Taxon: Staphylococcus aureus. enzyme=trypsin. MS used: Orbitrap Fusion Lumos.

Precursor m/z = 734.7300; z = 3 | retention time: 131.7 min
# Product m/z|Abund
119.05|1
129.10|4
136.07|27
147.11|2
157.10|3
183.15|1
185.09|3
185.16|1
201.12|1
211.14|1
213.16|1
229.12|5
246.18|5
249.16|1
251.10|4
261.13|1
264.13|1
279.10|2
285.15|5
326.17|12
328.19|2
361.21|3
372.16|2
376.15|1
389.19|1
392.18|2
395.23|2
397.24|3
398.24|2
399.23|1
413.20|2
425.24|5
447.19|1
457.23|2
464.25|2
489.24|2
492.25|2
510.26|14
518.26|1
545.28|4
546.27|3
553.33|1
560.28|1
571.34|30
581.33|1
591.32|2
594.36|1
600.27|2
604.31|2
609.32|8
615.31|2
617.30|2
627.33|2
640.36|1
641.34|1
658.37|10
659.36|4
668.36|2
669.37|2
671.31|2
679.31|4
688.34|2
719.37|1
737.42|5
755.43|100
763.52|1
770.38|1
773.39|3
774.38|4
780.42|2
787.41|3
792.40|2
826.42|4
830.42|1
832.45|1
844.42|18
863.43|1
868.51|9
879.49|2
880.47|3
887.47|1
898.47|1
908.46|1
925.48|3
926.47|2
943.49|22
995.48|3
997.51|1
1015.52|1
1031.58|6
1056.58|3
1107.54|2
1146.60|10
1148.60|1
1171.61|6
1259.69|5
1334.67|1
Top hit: GVQLM(+15.99)LDAVIDYLPSPLDVK
Certainty: 0.99
PTMs: oxidation on M5
Monoisotopic mass: 2201.1654 Da
Precursor mass error: +1.3 ppm
Explained intensity: 80%
Backbone bonds with an ion: 15 of 19
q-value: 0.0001
Protein match: Elongation factor G (fusA, P68790)
Protein's organism: Staphylococcus aureus
Measured neutral mass: 2201.168 Da
Order not shown by the fragments: G1-V2, L6-D7, P14-S15, P16-L17
Fragment annotation: y7 = 755.43, y5 = 571.34, imm. Y = 136.07, b9 = 943.49, b8 = 844.42, internal-PSPLD = 510.26, internal-PLD = 326.17, y10 = 1146.60, y8 = 868.51, internal-PSPLDV = 609.32, y9 = 1031.58, b11 = 1171.61, y7-18 = 737.42, y2 = 246.18, internal-PLDV = 425.24, internal-LD = 229.12, y11 = 1259.69, b3 = 285.15, b5 = 545.28, b8-18 = 826.42, a2 = 129.10, internal-DY-28 = 251.10, y3 = 361.21, b7 = 773.39, b2 = 157.10, b10 = 1056.58, b9-18 = 925.48, internal-PS = 185.09, internal-SPLD = 413.20, y1 = 147.11, b9-64 = 879.49, internal-IDY = 392.18, b8-64 = 780.42, internal-LPSP = 395.23, internal-DY = 279.10, b4 = 398.24, internal-VID = 328.19, b9-17 = 926.47, y6-18 = 640.36, internal-VI-28 = 185.16, b6-64 = 594.36, y5-18 = 553.33, internal-QLM(+15.99) = 389.19, internal-M(+15.99)LDA = 447.19, internal-LM(+15.99) = 261.13, internal-M(+15.99)LD = 376.15, b6-17 = 641.34, b12 = 1334.67, internal-LP-28 = 183.15, internal-LD-28 = 201.12, internal-LP = 211.14, internal-VI = 213.16